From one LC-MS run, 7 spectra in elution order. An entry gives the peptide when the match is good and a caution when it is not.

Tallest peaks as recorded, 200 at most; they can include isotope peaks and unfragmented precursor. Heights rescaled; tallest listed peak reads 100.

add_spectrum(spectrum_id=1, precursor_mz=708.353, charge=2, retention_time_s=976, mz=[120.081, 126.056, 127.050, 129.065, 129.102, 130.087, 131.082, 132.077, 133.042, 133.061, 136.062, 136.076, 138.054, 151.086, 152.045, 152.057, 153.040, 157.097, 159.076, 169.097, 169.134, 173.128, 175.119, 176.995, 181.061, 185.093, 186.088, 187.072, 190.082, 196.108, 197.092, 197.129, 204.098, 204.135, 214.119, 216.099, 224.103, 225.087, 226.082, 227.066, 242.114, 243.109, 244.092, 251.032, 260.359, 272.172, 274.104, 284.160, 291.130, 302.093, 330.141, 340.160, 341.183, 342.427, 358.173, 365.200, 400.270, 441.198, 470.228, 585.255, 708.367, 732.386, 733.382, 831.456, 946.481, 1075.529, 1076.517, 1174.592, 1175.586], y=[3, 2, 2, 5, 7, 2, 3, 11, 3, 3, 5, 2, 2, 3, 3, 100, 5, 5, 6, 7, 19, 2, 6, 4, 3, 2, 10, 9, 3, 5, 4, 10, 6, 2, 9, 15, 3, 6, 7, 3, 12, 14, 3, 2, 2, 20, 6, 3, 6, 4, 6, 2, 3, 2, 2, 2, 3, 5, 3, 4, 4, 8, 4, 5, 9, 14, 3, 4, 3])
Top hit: (cam)-SPVEDVC(cam)TAKPR 70%
Fragment matches: 133.042 immonium C(cam), 175.119 y1, 214.119 a2, 224.103 b2-H2O, 242.114 b2, 272.172 y2, 341.183 b3, 400.270 y3, 441.198 int(PVED), 470.228 b4, 585.255 b5, 732.386 y6, 831.456 y7, 946.481 y8, 1075.529 y9, 1174.592 y10, 1175.586 y10 isotope

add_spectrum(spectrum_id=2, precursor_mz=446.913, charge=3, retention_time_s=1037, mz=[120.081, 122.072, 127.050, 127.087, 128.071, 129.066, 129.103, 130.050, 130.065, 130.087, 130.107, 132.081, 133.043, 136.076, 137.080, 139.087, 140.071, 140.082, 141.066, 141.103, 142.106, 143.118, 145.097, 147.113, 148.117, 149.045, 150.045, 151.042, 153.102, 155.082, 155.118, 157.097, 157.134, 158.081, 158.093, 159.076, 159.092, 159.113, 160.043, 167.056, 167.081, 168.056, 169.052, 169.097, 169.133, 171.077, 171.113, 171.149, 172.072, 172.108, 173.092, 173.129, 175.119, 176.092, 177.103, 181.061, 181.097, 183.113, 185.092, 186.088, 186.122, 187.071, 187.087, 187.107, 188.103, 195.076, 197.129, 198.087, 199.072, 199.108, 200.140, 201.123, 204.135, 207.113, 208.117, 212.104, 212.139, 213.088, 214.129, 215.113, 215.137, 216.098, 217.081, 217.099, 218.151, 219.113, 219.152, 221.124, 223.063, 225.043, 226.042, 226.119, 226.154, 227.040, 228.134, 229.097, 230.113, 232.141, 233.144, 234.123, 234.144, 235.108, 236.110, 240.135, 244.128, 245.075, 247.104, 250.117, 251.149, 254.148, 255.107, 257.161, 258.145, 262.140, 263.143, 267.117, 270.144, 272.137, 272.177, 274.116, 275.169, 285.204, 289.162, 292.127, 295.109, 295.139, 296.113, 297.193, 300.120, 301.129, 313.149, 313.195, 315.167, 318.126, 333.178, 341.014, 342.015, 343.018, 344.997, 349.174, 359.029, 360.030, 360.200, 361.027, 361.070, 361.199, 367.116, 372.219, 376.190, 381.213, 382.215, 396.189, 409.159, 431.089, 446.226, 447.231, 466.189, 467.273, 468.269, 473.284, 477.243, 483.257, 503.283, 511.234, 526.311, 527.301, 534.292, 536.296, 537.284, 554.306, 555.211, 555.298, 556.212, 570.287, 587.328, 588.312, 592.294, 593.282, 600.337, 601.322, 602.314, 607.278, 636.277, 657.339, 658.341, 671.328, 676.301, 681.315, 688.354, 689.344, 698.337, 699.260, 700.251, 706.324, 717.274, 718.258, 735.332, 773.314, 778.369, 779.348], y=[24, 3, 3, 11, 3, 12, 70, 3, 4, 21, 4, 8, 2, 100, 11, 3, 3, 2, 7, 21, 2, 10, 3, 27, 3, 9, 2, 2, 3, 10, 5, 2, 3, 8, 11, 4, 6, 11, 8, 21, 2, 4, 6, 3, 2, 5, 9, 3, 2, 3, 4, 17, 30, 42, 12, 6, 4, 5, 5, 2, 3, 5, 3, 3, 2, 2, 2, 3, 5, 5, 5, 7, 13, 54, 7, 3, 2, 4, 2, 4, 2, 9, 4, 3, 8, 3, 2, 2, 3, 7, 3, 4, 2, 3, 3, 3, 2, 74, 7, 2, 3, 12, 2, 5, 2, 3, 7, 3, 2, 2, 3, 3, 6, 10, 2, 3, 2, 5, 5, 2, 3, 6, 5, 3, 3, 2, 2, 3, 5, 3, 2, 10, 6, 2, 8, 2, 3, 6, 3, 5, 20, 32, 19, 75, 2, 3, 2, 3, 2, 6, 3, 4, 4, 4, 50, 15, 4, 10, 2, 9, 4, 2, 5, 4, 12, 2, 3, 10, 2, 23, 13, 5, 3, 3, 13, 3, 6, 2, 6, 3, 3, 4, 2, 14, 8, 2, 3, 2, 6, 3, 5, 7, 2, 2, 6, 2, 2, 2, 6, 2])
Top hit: (cam)-RVPGSPTNLANR 35%
Fragment matches: 158.093 y1-NH3, 175.119 y1, 214.129 b1, 272.137 y2-NH3, 285.204 a2, 289.162 y2, 313.195 b2, 360.200 y3, 467.273 b4, 473.284 y4, 526.311 a5, 536.296 b5-H2O, 537.284 b5-NH3, 554.306 b5, 587.328 y5

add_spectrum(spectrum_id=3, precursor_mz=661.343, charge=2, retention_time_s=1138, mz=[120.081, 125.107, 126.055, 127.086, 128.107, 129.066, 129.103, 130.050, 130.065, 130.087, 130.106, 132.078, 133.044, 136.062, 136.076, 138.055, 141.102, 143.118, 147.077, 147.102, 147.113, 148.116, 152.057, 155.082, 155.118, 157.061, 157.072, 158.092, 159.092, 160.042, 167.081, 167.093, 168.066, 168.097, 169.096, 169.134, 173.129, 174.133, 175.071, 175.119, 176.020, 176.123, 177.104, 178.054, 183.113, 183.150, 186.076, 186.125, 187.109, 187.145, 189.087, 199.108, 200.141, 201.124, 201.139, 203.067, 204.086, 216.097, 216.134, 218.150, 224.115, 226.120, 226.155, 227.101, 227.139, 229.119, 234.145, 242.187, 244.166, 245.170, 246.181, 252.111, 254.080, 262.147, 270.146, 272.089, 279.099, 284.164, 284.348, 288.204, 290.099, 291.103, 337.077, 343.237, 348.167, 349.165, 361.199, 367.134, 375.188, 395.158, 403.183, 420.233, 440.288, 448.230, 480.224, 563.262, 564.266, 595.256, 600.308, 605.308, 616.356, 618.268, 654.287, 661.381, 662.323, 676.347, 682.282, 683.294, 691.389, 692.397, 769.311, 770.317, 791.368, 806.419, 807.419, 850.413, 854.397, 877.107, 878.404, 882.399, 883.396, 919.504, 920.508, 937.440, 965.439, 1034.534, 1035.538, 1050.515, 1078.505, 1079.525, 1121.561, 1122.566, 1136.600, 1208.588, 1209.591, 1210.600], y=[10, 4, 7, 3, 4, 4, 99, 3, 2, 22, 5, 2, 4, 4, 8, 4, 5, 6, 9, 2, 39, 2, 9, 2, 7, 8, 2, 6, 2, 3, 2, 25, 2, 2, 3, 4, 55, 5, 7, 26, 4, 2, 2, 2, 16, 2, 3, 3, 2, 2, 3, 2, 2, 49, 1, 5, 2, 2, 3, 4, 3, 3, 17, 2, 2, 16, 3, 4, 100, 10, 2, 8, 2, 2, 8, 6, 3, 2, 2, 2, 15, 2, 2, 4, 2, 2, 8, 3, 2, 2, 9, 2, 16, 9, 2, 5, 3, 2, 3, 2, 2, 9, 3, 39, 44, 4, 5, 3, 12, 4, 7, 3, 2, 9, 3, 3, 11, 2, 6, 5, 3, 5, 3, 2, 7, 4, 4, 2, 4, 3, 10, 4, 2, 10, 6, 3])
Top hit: ISSDLDGH(cam)PVPK 75%
Fragment matches: 129.103 y1-H2O, 130.087 y1-NH3, 147.077 int(SS-CO), 147.113 y1, 148.116 y1 isotope, 157.061 int(SS-H2O), 173.129 a2, 174.133 a2 isotope, 175.071 int(SS), 183.113 b2-H2O, 201.124 b2, 203.067 int(SD), 224.115 int(GH(cam)-CO), 226.155 y2-H2O, 227.139 y2-NH3, 229.119 int(DL), 244.166 y2, 245.170 y2 isotope, 252.111 int(GH(cam)), 270.146 b3-H2O, 272.089 int(SSD-H2O), 290.099 int(SSD), 291.103 int(SSD) isotope, 343.237 y3, 349.165 int(GH(cam)P), 367.134 int(DGH(cam)), 375.188 a4, 403.183 b4, 440.288 y4, 448.230 int(GH(cam)PV), 480.224 int(LDGH(cam)), 691.389 y6, 692.397 y6 isotope, 806.419 y7, 807.419 y7 isotope, 854.397 a8, 882.399 b8, 883.396 b8 isotope, 919.504 y8, 920.508 y8 isotope, 1034.534 y9, 1035.538 y9 isotope, 1121.561 y10, 1122.566 y10 isotope, 1208.588 y11, 1209.591 y11 isotope, 1210.600 y11 2nd isotope

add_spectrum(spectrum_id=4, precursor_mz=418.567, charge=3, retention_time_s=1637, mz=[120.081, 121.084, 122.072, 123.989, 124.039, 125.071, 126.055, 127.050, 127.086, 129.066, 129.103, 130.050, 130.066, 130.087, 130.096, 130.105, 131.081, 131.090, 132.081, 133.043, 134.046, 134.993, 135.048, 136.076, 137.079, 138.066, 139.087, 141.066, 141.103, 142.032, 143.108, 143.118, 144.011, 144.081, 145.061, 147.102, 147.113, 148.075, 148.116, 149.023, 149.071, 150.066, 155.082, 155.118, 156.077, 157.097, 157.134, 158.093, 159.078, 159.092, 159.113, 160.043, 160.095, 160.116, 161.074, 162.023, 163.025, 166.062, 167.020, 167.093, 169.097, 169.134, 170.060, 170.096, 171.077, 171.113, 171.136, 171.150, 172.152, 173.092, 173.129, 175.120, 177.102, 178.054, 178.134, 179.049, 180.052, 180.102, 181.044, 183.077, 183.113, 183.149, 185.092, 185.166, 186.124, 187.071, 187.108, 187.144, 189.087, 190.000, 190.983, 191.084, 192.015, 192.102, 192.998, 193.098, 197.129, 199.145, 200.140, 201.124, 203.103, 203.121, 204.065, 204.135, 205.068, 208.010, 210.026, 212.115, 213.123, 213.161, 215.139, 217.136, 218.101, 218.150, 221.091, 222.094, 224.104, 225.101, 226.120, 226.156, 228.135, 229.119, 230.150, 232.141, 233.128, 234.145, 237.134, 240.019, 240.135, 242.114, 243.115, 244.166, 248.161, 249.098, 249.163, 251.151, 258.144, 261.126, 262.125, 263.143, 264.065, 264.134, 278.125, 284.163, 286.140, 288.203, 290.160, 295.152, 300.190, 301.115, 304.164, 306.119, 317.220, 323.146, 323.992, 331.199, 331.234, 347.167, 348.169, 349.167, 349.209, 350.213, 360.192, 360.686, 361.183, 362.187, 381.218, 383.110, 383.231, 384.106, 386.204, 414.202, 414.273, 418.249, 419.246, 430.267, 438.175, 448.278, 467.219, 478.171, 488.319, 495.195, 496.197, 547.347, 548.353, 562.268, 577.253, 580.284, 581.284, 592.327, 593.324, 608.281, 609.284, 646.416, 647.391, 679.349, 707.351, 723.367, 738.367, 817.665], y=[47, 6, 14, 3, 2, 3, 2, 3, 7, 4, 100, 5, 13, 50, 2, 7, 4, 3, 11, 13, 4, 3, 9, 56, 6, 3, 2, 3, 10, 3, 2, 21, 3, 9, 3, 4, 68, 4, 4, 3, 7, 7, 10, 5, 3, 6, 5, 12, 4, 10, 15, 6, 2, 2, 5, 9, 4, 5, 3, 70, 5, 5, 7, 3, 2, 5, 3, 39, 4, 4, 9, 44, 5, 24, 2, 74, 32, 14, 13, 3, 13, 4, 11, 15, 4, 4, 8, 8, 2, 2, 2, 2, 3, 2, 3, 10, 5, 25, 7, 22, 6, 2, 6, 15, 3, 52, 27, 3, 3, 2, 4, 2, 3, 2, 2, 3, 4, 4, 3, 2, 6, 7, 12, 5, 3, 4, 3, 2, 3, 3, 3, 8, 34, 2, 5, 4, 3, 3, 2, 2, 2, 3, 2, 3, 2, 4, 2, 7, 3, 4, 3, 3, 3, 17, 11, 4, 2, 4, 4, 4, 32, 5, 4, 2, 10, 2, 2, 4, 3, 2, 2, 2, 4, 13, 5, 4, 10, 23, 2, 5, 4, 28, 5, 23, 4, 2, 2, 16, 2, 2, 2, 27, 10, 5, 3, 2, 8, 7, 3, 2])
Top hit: (cam)-HQDGLVVVTTK 55% / H(cam)QDGLVVVTTK 15%
Same sequence; the site is what is uncertain.
Fragment matches (best match): 129.103 y1-H2O, 130.087 y1-NH3, 147.113 y1, 148.116 y1 isotope, 167.093 a1, 230.150 y2-H2O, 248.161 y2, 249.163 y2 isotope, 286.140 int(DGL), 295.152 a2, 300.190 int(VVT), 301.115 int(QDG), 306.119 b2-NH3, 323.146 b2, 331.199 y3-H2O, 349.209 y3, 350.213 y3 isotope, 414.202 int(QDGL), 430.267 y4-H2O, 438.175 b3, 448.278 y4, 478.171 b4-NH3, 495.195 b4, 496.197 b4 isotope, 547.347 y5, 548.353 y5 isotope, 580.284 a5, 581.284 a5 isotope, 608.281 b5, 609.284 b5 isotope, 646.416 y6, 707.351 b6

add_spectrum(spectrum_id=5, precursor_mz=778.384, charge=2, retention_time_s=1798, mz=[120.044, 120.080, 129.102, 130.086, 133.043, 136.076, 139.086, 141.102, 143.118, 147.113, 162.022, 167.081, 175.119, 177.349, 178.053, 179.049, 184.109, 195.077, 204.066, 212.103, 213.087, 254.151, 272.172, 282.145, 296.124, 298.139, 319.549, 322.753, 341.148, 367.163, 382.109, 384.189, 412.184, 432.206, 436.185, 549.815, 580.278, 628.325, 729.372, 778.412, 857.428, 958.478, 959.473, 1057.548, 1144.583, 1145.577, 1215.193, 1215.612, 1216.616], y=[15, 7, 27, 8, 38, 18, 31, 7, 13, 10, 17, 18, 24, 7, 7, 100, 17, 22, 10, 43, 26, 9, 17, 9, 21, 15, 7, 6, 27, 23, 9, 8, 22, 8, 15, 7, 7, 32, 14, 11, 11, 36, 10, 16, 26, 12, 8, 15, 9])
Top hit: (cam)-GPEASVTQTPVC(cam)PR 65%
Fragment matches: 133.043 immonium C(cam), 175.119 y1, 184.109 a2, 212.103 b2, 272.172 y2, 298.139 int(PEA), 341.148 b3, 384.189 a4, 412.184 b4, 432.206 y3, 580.278 b6-H2O, 628.325 y5, 729.372 y6, 857.428 y7, 958.478 y8, 959.473 y8 isotope, 1057.548 y9, 1144.583 y10, 1145.577 y10 isotope, 1215.612 y11, 1216.616 y11 isotope

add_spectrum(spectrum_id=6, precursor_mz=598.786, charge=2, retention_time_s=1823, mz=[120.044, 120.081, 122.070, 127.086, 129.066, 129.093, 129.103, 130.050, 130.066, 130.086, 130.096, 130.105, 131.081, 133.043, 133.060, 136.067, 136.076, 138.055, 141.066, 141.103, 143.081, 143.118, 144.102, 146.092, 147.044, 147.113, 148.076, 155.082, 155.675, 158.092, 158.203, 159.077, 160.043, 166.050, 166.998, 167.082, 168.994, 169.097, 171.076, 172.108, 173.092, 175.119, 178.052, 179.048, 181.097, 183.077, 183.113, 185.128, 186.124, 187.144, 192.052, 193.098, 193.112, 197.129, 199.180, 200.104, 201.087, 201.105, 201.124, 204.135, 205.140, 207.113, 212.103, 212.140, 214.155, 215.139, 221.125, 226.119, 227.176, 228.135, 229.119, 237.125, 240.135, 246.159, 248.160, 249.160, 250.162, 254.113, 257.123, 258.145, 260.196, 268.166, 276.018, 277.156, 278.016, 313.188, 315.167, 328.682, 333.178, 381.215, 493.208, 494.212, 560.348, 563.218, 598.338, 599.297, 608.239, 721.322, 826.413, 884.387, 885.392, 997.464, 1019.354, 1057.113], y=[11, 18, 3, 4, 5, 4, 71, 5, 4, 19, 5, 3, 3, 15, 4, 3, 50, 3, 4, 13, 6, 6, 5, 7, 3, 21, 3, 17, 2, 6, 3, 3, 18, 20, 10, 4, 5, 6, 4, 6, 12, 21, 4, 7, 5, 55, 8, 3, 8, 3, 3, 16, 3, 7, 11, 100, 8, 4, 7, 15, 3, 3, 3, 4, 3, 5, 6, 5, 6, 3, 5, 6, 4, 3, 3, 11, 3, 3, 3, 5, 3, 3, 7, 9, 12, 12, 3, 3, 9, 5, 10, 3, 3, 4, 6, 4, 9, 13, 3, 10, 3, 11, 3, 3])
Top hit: AQLYIDC(cam)E(cam)K 75%
Fragment matches: 129.103 y1-H2O, 130.086 y1-NH3, 133.043 immonium C(cam), 136.076 immonium Y, 147.113 y1, 172.108 a2, 183.077 b2-NH3, 200.104 b2, 201.105 b2 isotope, 313.188 b3, 315.167 y2-H2O, 333.178 y2, 493.208 y3, 494.212 y3 isotope, 608.239 y4, 721.322 y5, 884.387 y6, 885.392 y6 isotope, 997.464 y7

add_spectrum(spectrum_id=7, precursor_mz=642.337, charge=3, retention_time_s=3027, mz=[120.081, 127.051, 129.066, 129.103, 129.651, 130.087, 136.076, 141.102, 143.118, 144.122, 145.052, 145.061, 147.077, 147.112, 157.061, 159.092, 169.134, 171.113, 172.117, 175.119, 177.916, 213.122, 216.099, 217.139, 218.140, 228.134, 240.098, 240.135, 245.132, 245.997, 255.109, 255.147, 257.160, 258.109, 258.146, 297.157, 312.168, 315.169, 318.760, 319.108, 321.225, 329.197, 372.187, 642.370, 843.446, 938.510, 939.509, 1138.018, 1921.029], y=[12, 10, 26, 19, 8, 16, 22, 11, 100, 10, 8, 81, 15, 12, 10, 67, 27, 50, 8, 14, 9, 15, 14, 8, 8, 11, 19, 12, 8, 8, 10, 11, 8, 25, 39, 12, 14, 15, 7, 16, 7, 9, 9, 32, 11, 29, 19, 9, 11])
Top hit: (cam)-SGLGSQVGLMP(ox)GSVGPVGPR 35%
Fragment matches: 145.061 b1, 175.119 y1, 228.134 int(GLG), 240.098 int(P(ox)GS-H2O), 240.135 int(LGS-H2O), 255.147 y2-NH3, 258.109 int(P(ox)GS), 258.146 int(LGS), 297.157 b3-H2O, 312.168 y3-NH3, 315.169 b3, 329.197 y3, 372.187 b4, 938.510 y10, 939.509 y10 isotope

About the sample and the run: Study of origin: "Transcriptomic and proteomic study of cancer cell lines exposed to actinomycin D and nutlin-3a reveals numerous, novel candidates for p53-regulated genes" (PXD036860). Source species: Homo sapiens. Conditions of this sample: strain: A549; time: 48 h; medium: DMEM + 10% FBS 24 h, then serum-free DMEM 24 h. Digestion: trypsin. Peptides were fragmented with HCD and the spectra were recorded on Q Exactive.